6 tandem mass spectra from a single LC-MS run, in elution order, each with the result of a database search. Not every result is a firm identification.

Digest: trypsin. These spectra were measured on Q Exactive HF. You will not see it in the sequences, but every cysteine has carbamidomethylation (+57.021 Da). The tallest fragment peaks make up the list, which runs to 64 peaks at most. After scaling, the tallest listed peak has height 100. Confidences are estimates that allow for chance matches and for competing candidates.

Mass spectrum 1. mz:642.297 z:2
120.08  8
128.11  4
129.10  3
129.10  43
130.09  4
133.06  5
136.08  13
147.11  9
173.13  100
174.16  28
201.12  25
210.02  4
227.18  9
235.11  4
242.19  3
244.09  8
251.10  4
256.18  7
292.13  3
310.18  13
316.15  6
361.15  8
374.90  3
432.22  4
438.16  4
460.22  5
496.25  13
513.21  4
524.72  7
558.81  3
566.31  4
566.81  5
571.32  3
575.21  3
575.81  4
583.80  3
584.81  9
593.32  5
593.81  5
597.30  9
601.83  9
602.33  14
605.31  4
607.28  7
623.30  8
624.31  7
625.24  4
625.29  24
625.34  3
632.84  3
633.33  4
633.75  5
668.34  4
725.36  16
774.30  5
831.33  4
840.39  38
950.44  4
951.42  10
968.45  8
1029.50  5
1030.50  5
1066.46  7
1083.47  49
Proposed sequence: TVDQN(+0.98)GATWYK
Estimated probability: 0.99
Marked peaks: y1-H2O at 129.10, y1-NH3 at 130.09, Y immonium at 136.08, y1 at 147.11, a2 at 173.13, b2 at 201.12, internal DQ at 244.09, y2 at 310.18, b3 at 316.15, y3 at 496.25, y4 at 597.30, y5 at 668.34, y6 at 725.36, y7 at 840.39, y8-H2O at 950.44, y8-NH3 at 951.42, y8 at 968.45, y9 at 1083.47

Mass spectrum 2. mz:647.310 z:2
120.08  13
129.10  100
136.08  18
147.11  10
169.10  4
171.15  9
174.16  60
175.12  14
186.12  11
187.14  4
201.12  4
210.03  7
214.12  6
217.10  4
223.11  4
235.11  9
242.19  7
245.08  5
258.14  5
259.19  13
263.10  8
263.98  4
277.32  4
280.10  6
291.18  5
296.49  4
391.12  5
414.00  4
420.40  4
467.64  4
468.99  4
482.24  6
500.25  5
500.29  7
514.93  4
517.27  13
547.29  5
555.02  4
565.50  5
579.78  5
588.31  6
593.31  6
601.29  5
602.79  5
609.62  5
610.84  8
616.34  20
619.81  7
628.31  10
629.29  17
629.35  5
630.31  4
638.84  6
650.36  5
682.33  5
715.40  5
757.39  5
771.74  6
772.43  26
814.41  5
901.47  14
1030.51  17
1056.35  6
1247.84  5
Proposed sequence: FDEEGVVNVER at M+1
Estimated probability: 0.99
Marked peaks: F immonium at 120.08, y1 at 175.12, a2 at 235.11, b2 at 263.10, y4-NH3 at 500.25, y4 at 517.27, y5 at 616.34, y6 at 715.40, y7 at 772.43, y8 at 901.47, y9 at 1030.51

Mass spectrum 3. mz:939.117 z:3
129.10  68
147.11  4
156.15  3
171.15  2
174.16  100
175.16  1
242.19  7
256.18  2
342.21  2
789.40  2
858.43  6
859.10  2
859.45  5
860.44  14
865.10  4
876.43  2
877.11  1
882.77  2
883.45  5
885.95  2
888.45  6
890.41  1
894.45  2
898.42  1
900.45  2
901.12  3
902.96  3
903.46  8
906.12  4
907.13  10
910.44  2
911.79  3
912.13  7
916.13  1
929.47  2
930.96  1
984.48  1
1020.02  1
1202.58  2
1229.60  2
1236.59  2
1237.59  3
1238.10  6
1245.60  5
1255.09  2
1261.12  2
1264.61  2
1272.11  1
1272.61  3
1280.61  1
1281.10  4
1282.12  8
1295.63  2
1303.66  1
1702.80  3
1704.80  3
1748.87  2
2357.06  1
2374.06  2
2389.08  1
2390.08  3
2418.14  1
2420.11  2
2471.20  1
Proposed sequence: KAAATSFAGDAAQAASQASSSADVATSAATK at M+2
Estimated probability: 0.20
Lower-ranked matches: KAAATSFAGDAAQ(+0.98)AASQASSSADVATSAATK at M+1, 0.15; KAAATSFAGDAAQAASQ(+0.98)ASSSADVATSAATK at M+1, 0.10; something else, 0.55
Marked peaks, assuming the first: y1-H2O at 129.10, y1 at 147.11, b4 at 342.21, y19^2 at 876.43, y20-H2O^2 at 902.96, y20-H2O^2 isotope at 903.46, y27^2 at 1236.59, y28^2 at 1272.11, y28^2 isotope at 1272.61

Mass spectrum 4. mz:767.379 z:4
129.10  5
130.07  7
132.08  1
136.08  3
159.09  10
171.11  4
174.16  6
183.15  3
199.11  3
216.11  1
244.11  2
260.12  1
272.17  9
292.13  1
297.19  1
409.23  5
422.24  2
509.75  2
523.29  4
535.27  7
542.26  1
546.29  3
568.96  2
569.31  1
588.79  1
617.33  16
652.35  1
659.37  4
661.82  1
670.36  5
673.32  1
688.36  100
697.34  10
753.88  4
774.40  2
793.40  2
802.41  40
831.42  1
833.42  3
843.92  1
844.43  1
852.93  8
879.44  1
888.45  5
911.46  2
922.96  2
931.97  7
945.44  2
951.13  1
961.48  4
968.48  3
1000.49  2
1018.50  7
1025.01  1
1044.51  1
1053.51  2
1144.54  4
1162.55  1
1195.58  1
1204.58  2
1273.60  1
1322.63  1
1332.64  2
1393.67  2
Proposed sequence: TPPAGVFYQGWSATPIAN(-17.03)GSLGHDIHHPR
Estimated probability: 0.70
Lower-ranked matches: something else, 0.30
Marked peaks: Y immonium at 136.08, W immonium at 159.09, a2 at 171.11, b2 at 199.11, internal GW-CO at 216.11, internal GW at 244.11, internal SAT at 260.12, y2 at 272.17, internal YQ at 292.13, y3 at 409.23, internal PPAGV at 422.24, b6 at 523.29, y15^3 at 535.27, y4 at 546.29, y16^3 at 568.96, internal PPAGVF at 569.31, b7-H2O at 652.35, y5 at 659.37, y12^2 at 661.82, b7 at 670.36, y13^2 at 697.34, y14^2 at 753.88, y6 at 774.40, y15-H2O^2 at 793.40, y15^2 at 802.41, b8 at 833.42, y16-H2O^2 at 843.92, y16-H2O^2 isotope at 844.43, y16^2 at 852.93, y17-H2O^2 at 879.44, y17^2 at 888.45, y7 at 911.46, y18-H2O^2 at 922.96, y18^2 at 931.97, b9 at 961.48, y8 at 968.48, b10-H2O at 1000.49, b10 at 1018.50, y19^2 at 1025.01, y20-H2O^2 at 1044.51, y20^2 at 1053.51, b11 at 1204.58, b12-H2O at 1273.60, y12 at 1322.63, y13 at 1393.67

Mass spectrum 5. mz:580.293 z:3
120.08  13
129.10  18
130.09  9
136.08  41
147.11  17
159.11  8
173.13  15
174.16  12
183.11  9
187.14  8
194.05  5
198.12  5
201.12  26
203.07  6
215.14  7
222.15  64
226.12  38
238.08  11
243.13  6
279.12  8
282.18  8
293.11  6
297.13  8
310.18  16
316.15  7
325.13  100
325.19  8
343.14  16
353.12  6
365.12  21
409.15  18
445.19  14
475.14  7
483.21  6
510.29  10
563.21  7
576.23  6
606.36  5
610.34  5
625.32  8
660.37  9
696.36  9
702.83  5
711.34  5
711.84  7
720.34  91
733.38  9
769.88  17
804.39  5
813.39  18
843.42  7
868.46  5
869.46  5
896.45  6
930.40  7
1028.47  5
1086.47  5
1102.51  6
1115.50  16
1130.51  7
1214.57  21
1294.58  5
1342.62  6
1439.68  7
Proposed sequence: unknown

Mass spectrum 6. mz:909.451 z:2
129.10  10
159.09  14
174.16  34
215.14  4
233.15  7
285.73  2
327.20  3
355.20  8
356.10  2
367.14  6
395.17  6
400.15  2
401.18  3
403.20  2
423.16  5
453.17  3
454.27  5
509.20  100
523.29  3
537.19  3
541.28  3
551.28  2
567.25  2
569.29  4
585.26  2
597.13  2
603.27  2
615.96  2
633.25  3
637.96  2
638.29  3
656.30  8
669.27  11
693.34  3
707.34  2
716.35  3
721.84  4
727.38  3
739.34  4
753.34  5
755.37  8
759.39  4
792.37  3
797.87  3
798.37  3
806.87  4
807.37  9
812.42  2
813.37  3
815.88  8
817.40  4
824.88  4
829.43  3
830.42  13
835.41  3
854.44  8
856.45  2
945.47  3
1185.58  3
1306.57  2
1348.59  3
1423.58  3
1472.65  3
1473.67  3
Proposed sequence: VDWPSAVVEGGSSGSGLLT
Estimated probability: 0.90
Marked peaks: W immonium at 159.09, y2-H2O at 215.14, y2 at 233.15, b3 at 401.18, b5-H2O at 567.25, b5 at 585.26, b6-H2O at 638.29, b6 at 656.30, a7 at 727.38, b7 at 755.37, y10-H2O at 817.40, y10 at 835.41, b8 at 854.44, b16 at 1472.65